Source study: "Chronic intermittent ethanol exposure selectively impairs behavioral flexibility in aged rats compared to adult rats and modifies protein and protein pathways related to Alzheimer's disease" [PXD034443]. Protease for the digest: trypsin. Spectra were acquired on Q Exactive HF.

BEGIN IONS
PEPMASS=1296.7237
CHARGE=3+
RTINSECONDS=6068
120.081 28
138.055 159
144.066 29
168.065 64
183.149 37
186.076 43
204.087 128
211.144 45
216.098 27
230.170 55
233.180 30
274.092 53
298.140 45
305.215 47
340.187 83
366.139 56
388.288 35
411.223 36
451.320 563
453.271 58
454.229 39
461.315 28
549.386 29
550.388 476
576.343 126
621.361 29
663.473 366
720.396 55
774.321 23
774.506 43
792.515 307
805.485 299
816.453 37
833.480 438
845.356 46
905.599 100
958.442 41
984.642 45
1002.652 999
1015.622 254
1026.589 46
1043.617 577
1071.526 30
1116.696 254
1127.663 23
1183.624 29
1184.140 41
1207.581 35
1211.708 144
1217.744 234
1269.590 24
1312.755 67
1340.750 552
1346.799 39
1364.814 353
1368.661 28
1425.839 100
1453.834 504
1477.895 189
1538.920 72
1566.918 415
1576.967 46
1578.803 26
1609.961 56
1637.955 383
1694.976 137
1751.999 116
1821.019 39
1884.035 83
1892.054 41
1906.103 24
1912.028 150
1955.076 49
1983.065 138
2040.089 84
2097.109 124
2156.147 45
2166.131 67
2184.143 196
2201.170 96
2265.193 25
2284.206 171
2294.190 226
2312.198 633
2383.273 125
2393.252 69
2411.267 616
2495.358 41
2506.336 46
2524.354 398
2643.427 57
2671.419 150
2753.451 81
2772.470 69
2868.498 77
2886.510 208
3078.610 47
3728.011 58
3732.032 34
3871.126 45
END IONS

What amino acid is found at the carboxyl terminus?
The residue is lysine (K).

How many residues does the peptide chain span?
Residue count: 32.

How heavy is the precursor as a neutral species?
From (m/z − 1.00728) × 3 we get 3887.149 Da.

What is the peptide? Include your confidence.
#1 [TMTpro]-RDGSIPLPAEILAGGC[Carbamidomethyl]AGGSQVIFTNPLEIVK[TMTpro] 0.99

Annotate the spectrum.
imm(F) 120.081, internal IP-CO 183.149, internal IP 211.144, internal SQ 216.098, internal PAE 298.140, whole tag 305.215, internal PLE 340.187, internal LPAE 411.223, y1 451.320, internal PLEI 453.271, internal NPLE 454.229, b1 461.315, y2 550.388, b2 576.343, internal PLPAEI 621.361, y3 663.473, b4 720.396, y4-H2O 774.506, y4 792.515, a5 805.485, b5-NH3 816.453, b5 833.480, y5 905.599, y6-H2O 984.642, y6 1002.652, a7 1015.622, b7-NH3 1026.589, b7 1043.617, y7 1116.696, b9 1211.708, y8 1217.744, a10 1312.755, b10 1340.750, y9-H2O 1346.799, y9 1364.814, a11 1425.839, b11 1453.834, y10 1477.895, a12 1538.920, b12 1566.918, y11 1576.967, a13 1609.961, b13 1637.955, b14 1694.976, b15 1751.999, a16 1884.035, y15 1906.103, b16 1912.028, a17 1955.076, b17 1983.065, b18 2040.089, b19 2097.109, a20 2156.147, b20-H2O 2166.131, b20 2184.143, a21 2284.206, b21-H2O 2294.190, b21 2312.198, a22 2383.273, b22-H2O 2393.252, b22 2411.267, b23-H2O 2506.336, b23 2524.354, a24 2643.427, b24 2671.419, b25 2772.470, b26-H2O 2868.498, b26 2886.510

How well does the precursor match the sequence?
Computed m/z 1296.7231, giving +0.4 ppm error.

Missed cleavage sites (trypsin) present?
No cut occurred after R1, so the count is 1.

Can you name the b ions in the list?
b1, b2, b4, b5, b7, b9, b10, b11, b12, b13, b14, b15, b16, b17, b18, b19, b20, b21, b22, b23, b24, b25 and b26.